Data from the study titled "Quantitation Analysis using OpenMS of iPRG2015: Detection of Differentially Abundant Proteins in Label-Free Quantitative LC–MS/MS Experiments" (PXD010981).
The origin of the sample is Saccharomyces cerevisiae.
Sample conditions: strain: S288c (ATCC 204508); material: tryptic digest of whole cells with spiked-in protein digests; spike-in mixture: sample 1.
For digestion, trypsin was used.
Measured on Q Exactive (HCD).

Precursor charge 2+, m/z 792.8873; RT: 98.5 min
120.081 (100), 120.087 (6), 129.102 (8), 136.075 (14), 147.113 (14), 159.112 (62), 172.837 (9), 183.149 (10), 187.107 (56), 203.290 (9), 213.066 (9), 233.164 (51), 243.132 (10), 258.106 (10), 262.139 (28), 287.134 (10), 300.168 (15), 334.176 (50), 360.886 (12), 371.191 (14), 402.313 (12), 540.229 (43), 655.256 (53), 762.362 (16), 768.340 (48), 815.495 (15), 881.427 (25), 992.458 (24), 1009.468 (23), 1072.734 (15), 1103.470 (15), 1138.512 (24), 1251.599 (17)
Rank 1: SVFLEQLIDYDDK, probability 90%
Chemical formula: C72H109N15O25 | Calculated monoisotopic mass: 1583.7719 Da | Bonds covered: 8 of 12 | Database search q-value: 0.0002 | Precursor neutral mass: 1583.760 Da | Residues whose order the peaks leave open: S1-V2, L4-Q6, Y10-D11
What each peak is:
147.113	y1+
262.139	y2+
540.229	y4+
655.256	y5+
768.340	y6+
881.427	y7+
1251.599	y10+
187.107	b2+
334.176	b3+
129.102	y1-H2O+
992.458	y8-NH3+
159.112	a2+
243.132	LE internal
258.106	EQ internal
371.191	LEQ internal
120.081	immonium F
136.075	immonium Y